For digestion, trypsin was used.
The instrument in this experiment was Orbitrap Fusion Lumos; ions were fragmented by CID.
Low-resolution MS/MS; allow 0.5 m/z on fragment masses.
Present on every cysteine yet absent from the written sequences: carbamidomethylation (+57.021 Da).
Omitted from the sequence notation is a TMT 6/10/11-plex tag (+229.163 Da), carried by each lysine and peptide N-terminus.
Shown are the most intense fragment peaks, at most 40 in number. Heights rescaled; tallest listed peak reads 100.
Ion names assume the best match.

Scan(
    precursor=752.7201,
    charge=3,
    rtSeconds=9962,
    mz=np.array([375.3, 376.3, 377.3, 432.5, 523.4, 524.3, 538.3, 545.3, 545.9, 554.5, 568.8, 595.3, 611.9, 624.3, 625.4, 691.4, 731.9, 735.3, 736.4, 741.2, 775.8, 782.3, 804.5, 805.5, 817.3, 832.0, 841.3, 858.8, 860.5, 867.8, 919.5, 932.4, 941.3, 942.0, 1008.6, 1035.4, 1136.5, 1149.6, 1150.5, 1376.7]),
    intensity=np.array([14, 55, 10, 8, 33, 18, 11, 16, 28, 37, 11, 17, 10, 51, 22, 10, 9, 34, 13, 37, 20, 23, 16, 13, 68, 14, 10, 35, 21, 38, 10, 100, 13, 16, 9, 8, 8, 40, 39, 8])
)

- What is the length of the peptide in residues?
  It has 15 residues.

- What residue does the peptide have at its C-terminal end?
  Lysine (K)

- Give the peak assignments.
  376.3,y1
377.3,y1 iso1
432.5,y5-H2O²⁺
523.4,y2
545.3,y7-H2O²⁺
554.5,y7²⁺
611.9,y8²⁺
624.3,y3
625.4,y3 iso1
691.4,b4
804.5,b5
817.3,b12²⁺
867.8,b13²⁺
919.5,b6
941.3,b14²⁺
1149.6,b8

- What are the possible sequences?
  SFNLLDDDPEQETFK - very strong

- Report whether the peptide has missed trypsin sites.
  Missed cleavages: none.